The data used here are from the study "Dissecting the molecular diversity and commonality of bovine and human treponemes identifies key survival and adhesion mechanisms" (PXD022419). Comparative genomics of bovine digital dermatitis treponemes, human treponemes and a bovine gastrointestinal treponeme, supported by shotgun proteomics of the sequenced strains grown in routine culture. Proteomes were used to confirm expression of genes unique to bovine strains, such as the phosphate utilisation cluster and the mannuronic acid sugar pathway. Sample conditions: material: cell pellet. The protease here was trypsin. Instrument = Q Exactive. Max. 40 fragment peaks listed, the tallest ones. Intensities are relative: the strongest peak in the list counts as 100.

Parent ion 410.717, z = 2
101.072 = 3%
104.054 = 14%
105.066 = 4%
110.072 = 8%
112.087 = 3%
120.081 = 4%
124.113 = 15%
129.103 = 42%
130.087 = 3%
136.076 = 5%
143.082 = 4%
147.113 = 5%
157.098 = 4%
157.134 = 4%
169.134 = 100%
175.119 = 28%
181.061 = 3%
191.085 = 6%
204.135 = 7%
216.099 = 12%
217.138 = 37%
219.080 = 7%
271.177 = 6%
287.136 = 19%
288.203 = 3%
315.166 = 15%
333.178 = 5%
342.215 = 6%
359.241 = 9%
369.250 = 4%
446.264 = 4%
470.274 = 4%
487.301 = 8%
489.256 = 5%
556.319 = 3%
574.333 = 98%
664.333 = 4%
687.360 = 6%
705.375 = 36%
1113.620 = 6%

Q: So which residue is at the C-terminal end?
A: K, lysine.

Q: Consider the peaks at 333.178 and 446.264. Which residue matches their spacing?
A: Peak-to-peak difference 113.086; matches leucine or isoleucine (L/I), residue mass 113.084.

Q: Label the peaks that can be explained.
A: 147.11 y1+ +K; 204.14 y2+ +G; 333.18 y3+ +E; 446.26 y4+ +I; 664.33 y6+ +SM; 157.10 b2+ +GV; 130.09 y1-NH3+; 315.17 y3-H2O+; 129.10 a2+; 104.05 imm(M)

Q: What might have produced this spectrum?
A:
- GVSMIEGK	99%
Another precursor seems to contribute: LMSQALR/2 at m/z 409.73, with 175.12 y1+; 288.20 y2+; 359.24 y3+; 487.30 y4+; 574.33 y5+; 705.38 y6+